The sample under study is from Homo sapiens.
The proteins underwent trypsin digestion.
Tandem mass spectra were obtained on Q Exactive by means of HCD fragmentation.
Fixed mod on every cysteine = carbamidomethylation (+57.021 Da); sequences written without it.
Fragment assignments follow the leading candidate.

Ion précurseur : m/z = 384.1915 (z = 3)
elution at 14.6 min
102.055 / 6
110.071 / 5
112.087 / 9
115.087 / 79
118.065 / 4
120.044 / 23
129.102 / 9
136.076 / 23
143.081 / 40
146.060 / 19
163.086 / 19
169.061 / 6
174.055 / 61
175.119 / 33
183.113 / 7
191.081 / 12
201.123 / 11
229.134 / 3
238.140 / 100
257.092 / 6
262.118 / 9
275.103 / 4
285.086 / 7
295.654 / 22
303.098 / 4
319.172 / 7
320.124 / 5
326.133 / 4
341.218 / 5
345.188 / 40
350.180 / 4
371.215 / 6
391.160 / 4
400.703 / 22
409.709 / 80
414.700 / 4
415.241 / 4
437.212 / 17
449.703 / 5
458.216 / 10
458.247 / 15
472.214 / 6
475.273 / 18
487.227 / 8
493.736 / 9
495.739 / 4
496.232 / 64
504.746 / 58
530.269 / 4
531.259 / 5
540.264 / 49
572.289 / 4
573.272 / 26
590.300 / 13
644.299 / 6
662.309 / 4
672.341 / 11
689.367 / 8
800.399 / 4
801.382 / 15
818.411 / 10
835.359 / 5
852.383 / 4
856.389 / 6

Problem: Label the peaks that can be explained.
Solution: 102.055 = imm. E | 112.087 = imm. R-NH3 | 115.087 = a2 | 143.081 = b2 | 175.119 = y1 | 229.134 = y4-H2O^2 | 238.140 = y4^2 | 262.118 = internal AW(kyn) | 295.654 = y5^2 | 320.124 = internal W(kyn)E | 345.188 = y6^2 | 371.215 = y3-NH3 | 391.160 = internal AW(kyn)E | 400.703 = y7-H2O^2 | 409.709 = y7^2 | 458.247 = y4-NH3 | 475.273 = y4 | 495.739 = y8-H2O^2 | 496.232 = y8-NH3^2 | 504.746 = y8^2 | 531.259 = y9-H2O^2 | 540.264 = y9^2 | 572.289 = y5-H2O | 573.272 = y5-NH3 | 590.300 = y5 | 672.341 = y6-NH3 | 689.367 = y6 | 800.399 = y7-H2O | 801.382 = y7-NH3 | 818.411 = y7

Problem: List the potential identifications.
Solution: AAW(kyn)EVDSGRR
ID confidence: 90%

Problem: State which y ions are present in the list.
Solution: y1, y4, y5, y6, y7, y8 and y9.